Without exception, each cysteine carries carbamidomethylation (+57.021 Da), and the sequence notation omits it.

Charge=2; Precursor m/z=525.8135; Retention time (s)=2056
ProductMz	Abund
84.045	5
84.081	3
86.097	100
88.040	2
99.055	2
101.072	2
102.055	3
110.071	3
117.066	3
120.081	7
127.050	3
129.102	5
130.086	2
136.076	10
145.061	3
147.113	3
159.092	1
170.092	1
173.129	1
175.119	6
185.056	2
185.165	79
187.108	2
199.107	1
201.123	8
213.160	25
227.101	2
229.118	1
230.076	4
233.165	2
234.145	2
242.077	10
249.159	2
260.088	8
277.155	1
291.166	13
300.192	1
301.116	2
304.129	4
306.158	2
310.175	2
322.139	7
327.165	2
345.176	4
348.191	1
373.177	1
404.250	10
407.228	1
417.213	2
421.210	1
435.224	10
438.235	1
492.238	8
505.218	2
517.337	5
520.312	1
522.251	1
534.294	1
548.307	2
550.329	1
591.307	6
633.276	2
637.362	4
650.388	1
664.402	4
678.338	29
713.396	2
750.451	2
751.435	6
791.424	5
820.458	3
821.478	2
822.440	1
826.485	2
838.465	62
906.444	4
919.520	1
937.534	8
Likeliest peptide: IVSSFLIGSK
Confidence in the match: 99%
Not ruled out: none
PTMs: none
Chemical formula: C49H83N11O14
Mass error: +0.3 ppm
Cleavages seen: 9 of 9
Observed mass: 1049.612 Da
Order taken from the database: none
Matched peaks: {"86.097": "Imm-L/I", "185.165": "a2", "838.465": "y8", "213.160": "b2", "291.166": "y3", "435.224": "internal SSFL", "404.250": "y4", "937.534": "y9", "120.081": "Imm-F", "322.139": "internal SSF", "751.435": "y7", "129.102": "y1-H2O", "517.337": "y5", "664.402": "y6", "304.129": "internal SSF-H2O", "147.113": "y1", "84.081": "Imm-K-NH3", "820.458": "y8-H2O", "234.145": "y2", "187.108": "internal VS", "130.086": "y1-NH3", "300.192": "b3", "919.520": "y9-H2O", "421.210": "internal VSSF", "348.191": "internal SFL", "534.294": "b5"}
Further peaks fit a co-eluting peptide: GSDISVWMR, charge 2, m/z 525.76; its peaks: b2 145.061, y1 175.119, b3 260.088, y2 306.158, y3 492.238, y4 591.307, y5 678.338, y6 791.424, y7 906.444

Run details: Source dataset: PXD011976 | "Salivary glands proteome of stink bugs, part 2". Species sampled: Nezara viridula. Salivary gland proteomes of two phytophagous stink bugs, the invasive brown marmorated stink bug and the native southern green stink bug, were characterised by LC-MS/MS to compare salivary protein functions relevant to plant-insect interactions. This part of the dataset holds the southern green stink bug sample. Recorded for this sample: material: salivary glands; sex and stage: mature female; extract: soluble protein extract, trypsin digest. Proteolytic enzyme: trypsin. Instrument: Q Exactive Plus.